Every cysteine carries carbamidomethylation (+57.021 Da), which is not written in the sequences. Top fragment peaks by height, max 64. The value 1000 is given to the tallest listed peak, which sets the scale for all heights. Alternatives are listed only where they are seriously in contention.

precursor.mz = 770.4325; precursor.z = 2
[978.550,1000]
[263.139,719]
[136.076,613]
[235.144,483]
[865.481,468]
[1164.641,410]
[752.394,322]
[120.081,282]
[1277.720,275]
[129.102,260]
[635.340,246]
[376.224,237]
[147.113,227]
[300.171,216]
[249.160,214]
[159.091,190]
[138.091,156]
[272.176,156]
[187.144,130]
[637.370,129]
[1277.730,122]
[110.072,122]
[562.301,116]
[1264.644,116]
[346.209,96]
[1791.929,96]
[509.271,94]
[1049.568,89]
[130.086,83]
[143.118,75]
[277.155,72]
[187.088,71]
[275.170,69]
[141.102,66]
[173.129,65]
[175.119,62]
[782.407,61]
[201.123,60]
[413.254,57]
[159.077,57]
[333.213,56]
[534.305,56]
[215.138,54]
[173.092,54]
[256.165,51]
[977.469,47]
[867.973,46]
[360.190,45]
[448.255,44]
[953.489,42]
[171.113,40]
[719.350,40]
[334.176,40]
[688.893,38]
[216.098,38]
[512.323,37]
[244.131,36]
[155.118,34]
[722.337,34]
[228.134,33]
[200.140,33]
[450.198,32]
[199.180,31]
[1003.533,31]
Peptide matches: {"YVLWLIDKYAGAK": "65%", "YVLWIIDKYAGAK": "30%"}
Precursor neutral mass: 1538.850 Da
Marked peaks (top candidate):
129.102	y1-H2O
130.086	y1-NH3
136.076	imm Y
147.113	y1
159.091	imm W
200.140	y2-H2O
201.123	y2-NH3
235.144	a2
244.131	int DK
263.139	b2
272.176	int LW-CO
275.170	y3
300.171	int LW
346.209	y4
376.224	b3
413.254	int LWL
509.271	y5
512.323	int VLWL
534.305	a4
562.301	b4
637.370	y6
688.893	y12++
752.394	y7
865.481	y8
978.550	y9
1164.641	y10
1277.720	y11

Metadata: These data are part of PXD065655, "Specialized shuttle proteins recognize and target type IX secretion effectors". Derived from Flavobacterium johnsoniae. The sample: strain: CJ1827 (streptomycin-resistant derivative of ATCC 17061); material: cell lysate; medium: Casitone Yeast Extract (CYE); extract: anti-GFP co-immunoprecipitation after DSSO cross-linking. The digesting enzyme was trypsin. Measured on Q Exactive Plus. Multiply charged fragments may be listed at their singly charged m/z, since the data were charge-deconvoluted.